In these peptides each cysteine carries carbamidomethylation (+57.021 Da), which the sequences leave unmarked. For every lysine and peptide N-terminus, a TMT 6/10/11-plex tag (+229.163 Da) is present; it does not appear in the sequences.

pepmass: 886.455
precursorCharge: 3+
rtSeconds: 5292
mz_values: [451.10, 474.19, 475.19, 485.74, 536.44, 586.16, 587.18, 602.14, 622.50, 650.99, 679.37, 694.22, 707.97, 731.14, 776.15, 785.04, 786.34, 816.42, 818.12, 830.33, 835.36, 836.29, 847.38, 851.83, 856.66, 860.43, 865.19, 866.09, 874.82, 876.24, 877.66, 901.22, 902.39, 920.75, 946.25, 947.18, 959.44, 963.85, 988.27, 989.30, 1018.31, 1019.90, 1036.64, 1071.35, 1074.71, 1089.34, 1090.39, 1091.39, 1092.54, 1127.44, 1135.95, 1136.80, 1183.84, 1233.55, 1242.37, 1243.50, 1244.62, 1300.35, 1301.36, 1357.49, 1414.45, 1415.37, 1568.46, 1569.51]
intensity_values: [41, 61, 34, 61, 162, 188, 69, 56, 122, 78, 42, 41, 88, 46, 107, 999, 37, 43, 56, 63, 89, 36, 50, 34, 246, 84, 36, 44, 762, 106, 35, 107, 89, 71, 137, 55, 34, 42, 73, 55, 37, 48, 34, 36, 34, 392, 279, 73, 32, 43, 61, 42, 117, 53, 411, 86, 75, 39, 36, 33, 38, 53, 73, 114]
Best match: GLWPFASTPGGGGPEAAGSEQSLVR
Estimated confidence: confident
Mods: only the fixed ones
Theoretical neutral mass: 2656.3448 Da
Share of listed intensity explained: 59%
Bonds covered: 12 of 24
Source protein: Tumor suppressor candidate 2 (Tusc2, Q9WVF8)
Species: Mus musculus
Precursor neutral mass: 2656.343 Da
Explained peaks:
474.19,y_4
586.16,b_3
587.18,b_3 iso1
602.14,y_5
622.50,y_12++ or b_10++
707.97,y_15++ or b_13++
731.14,y_6
776.15,y_17-NH3++ or y_17-H2O++
785.04,y_17++
818.12,y_7
830.33,b_5
835.36,y_18++
856.66,b_16++
901.22,b_6
946.25,y_9
947.18,y_9 iso1
963.85,b_19++
988.27,b_7
989.30,b_7 iso1
1071.35,b_8-H2O
1089.34,b_8
1090.39,b_8 iso1
1135.95,b_22++
1183.84,b_23-H2O++ or b_23-NH3++
1242.37,b_24++
1568.46,y_17

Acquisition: The sample comes from Mus musculus. Proteins were digested with trypsin. The fragmentation method was CID. Low-resolution MS/MS; allow 0.5 m/z on fragment masses.